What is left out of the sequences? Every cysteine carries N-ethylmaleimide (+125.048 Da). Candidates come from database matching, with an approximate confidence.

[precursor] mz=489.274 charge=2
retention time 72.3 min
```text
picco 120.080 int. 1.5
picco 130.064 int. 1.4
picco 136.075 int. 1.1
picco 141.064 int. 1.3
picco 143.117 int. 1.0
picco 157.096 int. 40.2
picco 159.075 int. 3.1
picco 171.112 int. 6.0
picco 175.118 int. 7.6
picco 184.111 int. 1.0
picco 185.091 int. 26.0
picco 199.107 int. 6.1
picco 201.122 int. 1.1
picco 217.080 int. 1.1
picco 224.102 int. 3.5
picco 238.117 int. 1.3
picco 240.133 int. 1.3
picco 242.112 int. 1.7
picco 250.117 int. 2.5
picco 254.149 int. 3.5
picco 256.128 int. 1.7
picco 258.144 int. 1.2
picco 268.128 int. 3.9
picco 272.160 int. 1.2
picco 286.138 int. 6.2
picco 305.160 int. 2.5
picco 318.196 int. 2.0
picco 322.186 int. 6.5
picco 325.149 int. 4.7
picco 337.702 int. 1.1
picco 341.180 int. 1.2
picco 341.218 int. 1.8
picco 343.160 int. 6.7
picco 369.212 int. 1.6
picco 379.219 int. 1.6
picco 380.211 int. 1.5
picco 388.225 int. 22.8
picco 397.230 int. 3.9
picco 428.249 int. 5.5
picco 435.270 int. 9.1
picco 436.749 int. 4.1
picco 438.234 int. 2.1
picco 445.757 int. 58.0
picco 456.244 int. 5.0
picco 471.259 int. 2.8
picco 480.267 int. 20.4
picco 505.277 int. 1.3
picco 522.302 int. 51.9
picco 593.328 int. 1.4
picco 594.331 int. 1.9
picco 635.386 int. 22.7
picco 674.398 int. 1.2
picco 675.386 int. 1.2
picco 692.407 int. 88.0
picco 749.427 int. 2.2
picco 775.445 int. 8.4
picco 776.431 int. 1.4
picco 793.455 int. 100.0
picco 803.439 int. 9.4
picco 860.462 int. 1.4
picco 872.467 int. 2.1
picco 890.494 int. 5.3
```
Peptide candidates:
* SPTGLSLFR: 99%
Theoretical neutral mass: 976.5342 Da | Intensity explained: 92% | Backbone bonds with an ion: 8 of 8 | Neutral mass: 976.533 Da | Residues whose order the peaks leave open: none
Interpreted peaks:
```text
picco 120.080 int. 1.5 <immonium F>
picco 130.064 int. 1.4 <n/a>
picco 136.075 int. 1.1 <n/a>
picco 141.064 int. 1.3 <int(TG-H2O)>
picco 143.117 int. 1.0 <int(GL-CO)>
picco 157.096 int. 40.2 <a2>
picco 159.075 int. 3.1 <int(TG)>
picco 171.112 int. 6.0 <int(GL)>
picco 175.118 int. 7.6 <y1>
picco 184.111 int. 1.0 <n/a>
picco 185.091 int. 26.0 <b2>
picco 199.107 int. 6.1 <int(PT)>
picco 201.122 int. 1.1 <int(LS)>
picco 217.080 int. 1.1 <n/a>
picco 224.102 int. 3.5 <n/a>
picco 238.117 int. 1.3 <int(PTG-H2O)>
picco 240.133 int. 1.3 <n/a>
picco 242.112 int. 1.7 <n/a>
picco 250.117 int. 2.5 <n/a>
picco 254.149 int. 3.5 <int(TGL-H2O)>
picco 256.128 int. 1.7 <int(PTG)>
picco 258.144 int. 1.2 <a3>
picco 268.128 int. 3.9 <b3-H2O>
picco 272.160 int. 1.2 <int(TGL)>
picco 286.138 int. 6.2 <b3>
picco 305.160 int. 2.5 <y2-NH3>
picco 318.196 int. 2.0 <y5++>
picco 322.186 int. 6.5 <y2>
picco 325.149 int. 4.7 <b4-H2O>
picco 337.702 int. 1.1 <y6-H2O++>
picco 341.180 int. 1.2 <n/a>
picco 341.218 int. 1.8 <n/a>
picco 343.160 int. 6.7 <b4>
picco 369.212 int. 1.6 <int(PTGL)>
picco 379.219 int. 1.6 <n/a>
picco 380.211 int. 1.5 <n/a>
picco 388.225 int. 22.8 <y7-H2O++>
picco 397.230 int. 3.9 <y7++>
picco 428.249 int. 5.5 <a5>
picco 435.270 int. 9.1 <y3>
picco 436.749 int. 4.1 <y8-H2O++>
picco 438.234 int. 2.1 <b5-H2O>
picco 445.757 int. 58.0 <y8++>
picco 456.244 int. 5.0 <b5>
picco 471.259 int. 2.8 <n/a>
picco 480.267 int. 20.4 <precursor-H2O++>
picco 505.277 int. 1.3 <y4-NH3>
picco 522.302 int. 51.9 <y4>
picco 593.328 int. 1.4 <n/a>
picco 594.331 int. 1.9 <n/a>
picco 635.386 int. 22.7 <y5>
picco 674.398 int. 1.2 <y6-H2O>
picco 675.386 int. 1.2 <y6-NH3>
picco 692.407 int. 88.0 <y6>
picco 749.427 int. 2.2 <n/a>
picco 775.445 int. 8.4 <y7-H2O>
picco 776.431 int. 1.4 <y7-NH3>
picco 793.455 int. 100.0 <y7>
picco 803.439 int. 9.4 <n/a>
picco 860.462 int. 1.4 <n/a>
picco 872.467 int. 2.1 <n/a>
picco 890.494 int. 5.3 <n/a>
```

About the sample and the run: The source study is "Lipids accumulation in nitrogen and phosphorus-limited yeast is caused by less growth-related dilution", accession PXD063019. Species listed for the study: Yarrowia lipolytica and Rhodotorula toruloides. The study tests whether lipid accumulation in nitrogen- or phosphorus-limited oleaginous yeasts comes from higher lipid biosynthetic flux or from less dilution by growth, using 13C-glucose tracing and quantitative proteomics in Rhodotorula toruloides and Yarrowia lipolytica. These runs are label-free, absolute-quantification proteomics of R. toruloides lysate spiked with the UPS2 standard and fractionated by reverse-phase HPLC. Sample conditions: strain: IFO0880; material: cells; method: label-free data-dependent acquisition, Orbitrap Fusion Lumos. The peptides come from proteins digested with trypsin. Acquired with HCD fragmentation.